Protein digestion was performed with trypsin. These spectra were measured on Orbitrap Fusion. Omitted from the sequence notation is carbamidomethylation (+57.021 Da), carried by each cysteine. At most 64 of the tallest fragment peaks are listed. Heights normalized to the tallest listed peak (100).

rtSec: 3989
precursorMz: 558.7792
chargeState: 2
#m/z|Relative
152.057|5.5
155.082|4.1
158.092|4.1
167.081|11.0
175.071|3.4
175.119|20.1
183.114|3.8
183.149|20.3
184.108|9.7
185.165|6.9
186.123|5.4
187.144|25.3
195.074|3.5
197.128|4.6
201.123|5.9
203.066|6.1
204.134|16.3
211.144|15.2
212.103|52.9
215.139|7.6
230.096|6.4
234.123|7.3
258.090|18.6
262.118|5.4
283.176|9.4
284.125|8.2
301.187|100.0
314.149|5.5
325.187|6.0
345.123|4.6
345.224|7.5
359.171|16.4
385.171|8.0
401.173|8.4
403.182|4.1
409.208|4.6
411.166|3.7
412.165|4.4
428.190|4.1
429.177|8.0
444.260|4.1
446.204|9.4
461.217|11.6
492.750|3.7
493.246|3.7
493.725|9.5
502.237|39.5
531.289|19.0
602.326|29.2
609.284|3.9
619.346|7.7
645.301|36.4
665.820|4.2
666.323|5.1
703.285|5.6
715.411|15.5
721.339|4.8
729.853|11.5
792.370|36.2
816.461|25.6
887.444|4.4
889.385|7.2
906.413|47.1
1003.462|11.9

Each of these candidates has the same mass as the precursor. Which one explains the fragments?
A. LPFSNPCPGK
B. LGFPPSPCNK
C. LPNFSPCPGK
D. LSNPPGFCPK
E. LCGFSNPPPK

Option C. Matched fragment ions of the b and y series: 7 for A, 2 for B, 10 for C, 3 for D and 2 for E.

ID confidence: confident, 99%
Fragment assignments:
- PG internal, 155.082
- a2, 183.149
- PN-CO internal, 184.108
- y2-H2O, 186.123
- y2, 204.134
- b2, 211.144
- PN internal, 212.103
- PC-CO internal, 230.096
- NF-CO internal, 234.123
- PC internal, 258.090
- NF internal, 262.118
- y3-H2O, 283.176
- y3, 301.187
- y6-H2O(2+), 314.149
- b3, 325.187
- SPC internal, 345.123
- PNF internal, 359.171
- PCPG internal, 412.165
- PNFS internal, 446.204
- y4, 461.217
- y9-NH3(2+), 493.725
- y9(2+), 502.237
- y6, 645.301
- PNFSPC internal, 703.285
- y7, 792.370
- y8-NH3, 889.385
- y8, 906.413
- y9, 1003.462